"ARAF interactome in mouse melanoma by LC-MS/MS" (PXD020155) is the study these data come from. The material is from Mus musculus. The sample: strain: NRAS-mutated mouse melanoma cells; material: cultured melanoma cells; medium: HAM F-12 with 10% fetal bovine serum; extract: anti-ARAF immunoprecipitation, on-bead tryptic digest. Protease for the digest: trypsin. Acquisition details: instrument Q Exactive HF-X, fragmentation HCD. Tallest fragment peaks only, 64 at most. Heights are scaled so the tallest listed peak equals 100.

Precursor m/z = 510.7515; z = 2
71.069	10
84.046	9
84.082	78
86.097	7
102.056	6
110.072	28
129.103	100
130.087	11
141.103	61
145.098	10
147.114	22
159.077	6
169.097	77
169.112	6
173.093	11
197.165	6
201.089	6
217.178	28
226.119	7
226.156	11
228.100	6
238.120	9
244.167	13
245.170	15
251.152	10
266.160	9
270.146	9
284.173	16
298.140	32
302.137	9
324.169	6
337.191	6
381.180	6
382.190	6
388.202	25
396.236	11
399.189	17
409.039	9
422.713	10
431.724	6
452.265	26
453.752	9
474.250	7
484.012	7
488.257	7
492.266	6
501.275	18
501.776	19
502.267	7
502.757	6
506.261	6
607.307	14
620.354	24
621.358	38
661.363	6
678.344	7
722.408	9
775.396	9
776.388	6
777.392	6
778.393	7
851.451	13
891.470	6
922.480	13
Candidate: ASSPATSSQGK (prob. 90%)
Molecular formula: C40H69N13O18
Share of listed intensity explained: 31%
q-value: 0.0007
From protein: Ribosome-binding protein 1 (Rrbp1, Q99PL5)
Residues the ladder does not order: A1-S2, S7-G10
Assignments:
mz,ion
84.046,imm Q-NH3
84.082,imm K-NH3
129.103,y1-H2O
130.087,y1-NH3
147.114,y1
159.077,b2
228.100,b3-H2O
388.202,y8++
422.713,y9-H2O++
431.724,y9++
506.261,y5
607.307,y6
678.344,y7
775.396,y8